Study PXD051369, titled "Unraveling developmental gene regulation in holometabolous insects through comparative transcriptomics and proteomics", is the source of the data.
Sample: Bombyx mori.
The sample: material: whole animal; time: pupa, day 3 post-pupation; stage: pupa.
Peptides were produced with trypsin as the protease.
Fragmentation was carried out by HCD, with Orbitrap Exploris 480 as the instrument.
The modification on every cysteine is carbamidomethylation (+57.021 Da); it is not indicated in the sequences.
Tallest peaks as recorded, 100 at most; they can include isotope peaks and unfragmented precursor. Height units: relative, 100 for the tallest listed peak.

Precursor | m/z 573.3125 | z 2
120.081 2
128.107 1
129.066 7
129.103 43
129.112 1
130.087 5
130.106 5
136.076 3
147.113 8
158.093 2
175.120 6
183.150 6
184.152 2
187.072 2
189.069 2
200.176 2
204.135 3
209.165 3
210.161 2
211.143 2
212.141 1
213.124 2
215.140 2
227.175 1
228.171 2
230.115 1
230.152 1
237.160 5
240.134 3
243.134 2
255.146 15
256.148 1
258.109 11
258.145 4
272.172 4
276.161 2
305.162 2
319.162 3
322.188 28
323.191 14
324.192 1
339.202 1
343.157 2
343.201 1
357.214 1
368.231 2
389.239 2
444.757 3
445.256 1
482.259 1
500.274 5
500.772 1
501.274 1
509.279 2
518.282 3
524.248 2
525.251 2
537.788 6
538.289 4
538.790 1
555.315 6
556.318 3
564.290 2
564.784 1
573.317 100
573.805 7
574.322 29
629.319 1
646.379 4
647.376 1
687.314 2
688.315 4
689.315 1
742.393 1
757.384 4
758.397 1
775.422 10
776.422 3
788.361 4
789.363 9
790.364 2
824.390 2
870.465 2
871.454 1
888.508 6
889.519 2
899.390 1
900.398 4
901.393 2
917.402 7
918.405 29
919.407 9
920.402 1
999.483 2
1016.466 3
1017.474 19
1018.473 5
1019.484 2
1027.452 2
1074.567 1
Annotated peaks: y1 (147.113) | y2 (276.161) | y3 (389.239) | y4 (518.282) | y5 (646.379) | y6 (775.422) | y7 (888.508) | y7(2+) (444.757) | y8(2+) (509.279) | y9 (1074.567) | y9(2+) (537.788) | b2 (129.066) | b3 (258.109) | b7 (757.384) | b8 (870.465) | y1-H2O (129.103) | y1-NH3 (130.087) | y2-H2O (258.145) | y4-H2O (500.274) | y6-NH3 (758.397) | a3 (230.115) | y1-H2O+i (130.106) | y7(2+)+i (445.256) | y4-H2O+i (501.274) | y9(2+)+i (538.289) | y9(2+)+2i (538.790) | y6+i (776.422) | y7+i (889.519)
Possible peptides: {"AGEIEKELEK": "fairly confident"}
Modified residues: none; Precursor mass error: +11.2 ppm; Bonds covered: 9 of 9; Species: Bombyx mori; Precursor neutral mass: 1144.610 Da
Probably mixed in: KVETYSDFR/2 at m/z 572.79, with y1 (175.120) | b2 (228.171) | y2 (322.188) | b3 (357.214) | y4 (524.248) | y5 (687.314) | y6 (788.361) | y7 (917.402) | y8 (1016.466)